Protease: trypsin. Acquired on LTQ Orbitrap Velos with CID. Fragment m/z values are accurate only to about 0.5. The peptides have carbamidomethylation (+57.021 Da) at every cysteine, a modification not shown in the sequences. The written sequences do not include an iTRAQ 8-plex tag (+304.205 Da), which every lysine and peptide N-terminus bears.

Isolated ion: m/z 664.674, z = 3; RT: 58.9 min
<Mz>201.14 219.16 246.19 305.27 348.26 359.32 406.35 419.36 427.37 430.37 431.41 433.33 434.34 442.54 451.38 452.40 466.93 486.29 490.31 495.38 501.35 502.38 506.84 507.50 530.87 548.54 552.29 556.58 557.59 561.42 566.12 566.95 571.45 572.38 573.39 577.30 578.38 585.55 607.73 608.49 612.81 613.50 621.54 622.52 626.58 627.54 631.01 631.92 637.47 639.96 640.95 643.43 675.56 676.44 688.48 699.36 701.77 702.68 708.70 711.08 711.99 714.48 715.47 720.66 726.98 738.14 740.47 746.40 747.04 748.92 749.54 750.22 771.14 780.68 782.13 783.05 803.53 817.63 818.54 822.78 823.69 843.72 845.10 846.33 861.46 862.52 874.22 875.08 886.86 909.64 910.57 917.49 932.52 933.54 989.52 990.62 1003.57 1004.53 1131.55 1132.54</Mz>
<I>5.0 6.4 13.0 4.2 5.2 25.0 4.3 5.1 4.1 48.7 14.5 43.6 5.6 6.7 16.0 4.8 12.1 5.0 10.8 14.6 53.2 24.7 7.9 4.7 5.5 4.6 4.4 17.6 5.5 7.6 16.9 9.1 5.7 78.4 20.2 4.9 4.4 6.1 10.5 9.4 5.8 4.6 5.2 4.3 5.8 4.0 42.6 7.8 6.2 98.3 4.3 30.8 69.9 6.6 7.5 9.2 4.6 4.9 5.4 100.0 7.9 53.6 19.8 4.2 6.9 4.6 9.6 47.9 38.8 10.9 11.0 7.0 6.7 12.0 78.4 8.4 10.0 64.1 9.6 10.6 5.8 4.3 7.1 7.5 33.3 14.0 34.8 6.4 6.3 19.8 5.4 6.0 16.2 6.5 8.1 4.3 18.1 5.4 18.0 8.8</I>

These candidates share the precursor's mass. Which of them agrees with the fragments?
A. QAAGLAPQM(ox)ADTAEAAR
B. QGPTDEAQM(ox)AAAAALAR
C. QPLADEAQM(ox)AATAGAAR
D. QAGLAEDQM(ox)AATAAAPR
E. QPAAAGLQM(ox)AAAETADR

Pick B, QGPTDEAQM(ox)AAAAALAR. Counting the matched b and y ions gives 4 for A, 19 for B, 8 for C, 8 for D and 2 for E.

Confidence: 99%
Fragment annotation: {"b11++": 711.08, "b9++": 639.96, "y6": 572.38, "b13++": 782.13, "b10++": 675.56, "b14++": 817.63, "y8": 714.48, "y5": 501.35, "y4": 430.37, "b12++": 746.40, "b1": 433.33, "b9-H2O++": 631.01, "b15++": 874.22, "y9": 861.46, "y7": 643.43, "y3": 359.32, "y6 iso1": 573.39, "b16++": 909.64, "y8 iso1": 715.47, "b7": 1003.57, "b8": 1131.55, "b6": 932.52, "y10++": 495.38, "y9 iso1": 862.52, "y2": 246.19, "b6++": 466.93, "y16++": 780.68, "b2": 490.31, "b5": 803.53, "b8 iso1": 1132.54, "y10": 989.52, "b4": 688.48, "b6 iso1": 933.54, "b1 iso1": 434.34, "y11++": 530.87, "b7 iso1": 1004.53, "y10 iso1": 990.62}